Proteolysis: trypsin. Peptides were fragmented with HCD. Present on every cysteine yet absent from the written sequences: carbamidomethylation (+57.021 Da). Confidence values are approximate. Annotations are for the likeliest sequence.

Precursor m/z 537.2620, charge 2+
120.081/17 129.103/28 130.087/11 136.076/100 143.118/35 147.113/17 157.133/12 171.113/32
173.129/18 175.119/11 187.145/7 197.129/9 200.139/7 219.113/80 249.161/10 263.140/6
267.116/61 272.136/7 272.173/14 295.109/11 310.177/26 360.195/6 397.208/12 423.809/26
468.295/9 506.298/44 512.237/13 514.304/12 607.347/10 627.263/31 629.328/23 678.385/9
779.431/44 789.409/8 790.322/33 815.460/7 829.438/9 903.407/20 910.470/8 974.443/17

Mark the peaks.
147.113 y1 +K, 310.177 y2 +Y, 397.208 y3 +S, 512.237 y4 +D, 627.263 y5 +N[Deamidated], 790.322 y6 +Y, 903.407 y7 +L, 974.443 y8 +A, 171.113 b2 +VA, 129.103 y1-H2O, 130.087 y1-NH3, 143.118 a2, 136.076 Y immonium

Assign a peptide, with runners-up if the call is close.
VALYN[Deamidated]DSYK, secure, 99%

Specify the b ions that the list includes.
b2.

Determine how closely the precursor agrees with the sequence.
From the calculated m/z, 537.2611, an error of +1.6 ppm follows.

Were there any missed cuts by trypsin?
Zero missed sites.